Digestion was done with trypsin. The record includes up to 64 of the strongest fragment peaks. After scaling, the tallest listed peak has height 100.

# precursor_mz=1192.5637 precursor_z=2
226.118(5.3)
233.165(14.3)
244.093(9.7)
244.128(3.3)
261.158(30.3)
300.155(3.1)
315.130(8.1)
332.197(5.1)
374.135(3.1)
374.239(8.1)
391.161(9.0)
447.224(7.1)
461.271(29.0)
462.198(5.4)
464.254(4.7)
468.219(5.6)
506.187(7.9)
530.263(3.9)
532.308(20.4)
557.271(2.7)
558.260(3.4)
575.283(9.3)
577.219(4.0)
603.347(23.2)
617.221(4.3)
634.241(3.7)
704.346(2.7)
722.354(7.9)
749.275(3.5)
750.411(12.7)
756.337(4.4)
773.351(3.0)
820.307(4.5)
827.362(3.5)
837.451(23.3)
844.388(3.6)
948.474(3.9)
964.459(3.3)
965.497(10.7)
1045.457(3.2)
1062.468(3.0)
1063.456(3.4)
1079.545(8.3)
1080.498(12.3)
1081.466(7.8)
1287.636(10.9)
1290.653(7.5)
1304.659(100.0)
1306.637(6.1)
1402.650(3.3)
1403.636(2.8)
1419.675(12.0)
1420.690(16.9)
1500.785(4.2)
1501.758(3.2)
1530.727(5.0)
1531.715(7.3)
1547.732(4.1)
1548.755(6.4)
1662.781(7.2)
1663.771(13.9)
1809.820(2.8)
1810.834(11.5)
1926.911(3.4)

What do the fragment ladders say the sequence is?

Precursor (2+) at m/z 1192.5637: neutral mass 2383.113 Da.

Beginning at water plus a proton (19.018), read the y ions from the C-terminus:
y(n) 374.239: +355.221 = an unread stretch
y(n) 461.271: +87.032 = S
y(n) 532.308: +71.037 = A
y(n) 603.347: +71.039 = A
y(n) 750.411: +147.064 = F
y(n) 837.451: +87.040 = S
y(n) 965.497: +128.046 = Q
y(n) 1079.545: +114.048 = N
y(n) 1304.659: +225.114 = perhaps P + Q (order unknown)
y(n) 1419.675: +115.016 = D
y(n) 1547.732: +128.057 = Q
y(n) 1809.820: +262.088 = perhaps D + F, or M + M (order unknown)
From the last y ion to the intact peptide (MH+): 574.30 = an unread stretch

b fragments, read from the N-terminus, starting with one proton (1.007):
b2 261.158: +260.151 = perhaps F + L/I (order unknown)
b3 332.197: +71.039 = A
b4 447.224: +115.027 = D
b5 575.283: +128.059 = Q
b6 722.354: +147.071 = F

Between the cleavages of b 722.354 and y 1547.732, by the precursor mass: 115.04 = D

The steps fix [260.151 Da]ADQFDQD[225.114 Da]NQSFAAS[355.221 Da], where a mass stands for residues that they leave open.

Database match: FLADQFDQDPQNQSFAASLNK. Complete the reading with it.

Gap 260.151 -> FL (260.152)
Gap 225.114 -> PQ (225.111)
Gap 355.221 -> LNK (355.222)
The whole peptide comes to 2383.108 Da, against 2383.113 measured.

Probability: 99%
Peak assignments: y12+ 1304.66, b2+ 261.16, y4+ 461.27, y8+ 837.45, y6+ 603.35, y5+ 532.31, y13+ 13C 1420.69, a2+ 233.17, y15+ 13C 1663.77, y7+ 750.41, y13+ 1419.68, y12-NH3+ 1287.64, y9+ 965.50, internal DQ 244.09, b5+ 575.28, internal DQF 391.16, y10+ 1079.55, internal ADQ 315.13, y3+ 374.24, b6+ 722.35, internal DQFD 506.19, y15+ 1662.78, b4+ 447.22, internal PQNQ 468.22, internal ADQF 462.20, internal PQ 226.12, b3+ 332.20, y14-NH3+ 1530.73, y14+ 1547.73, y9-NH3+ 948.47, b5-NH3+ 558.26, y2-NH3+ 244.13, y13-NH3+ 1402.65, internal LAD 300.16, y19++ 1062.47, y16+ 1809.82, b6-H2O+ 704.35, b5-H2O+ 557.27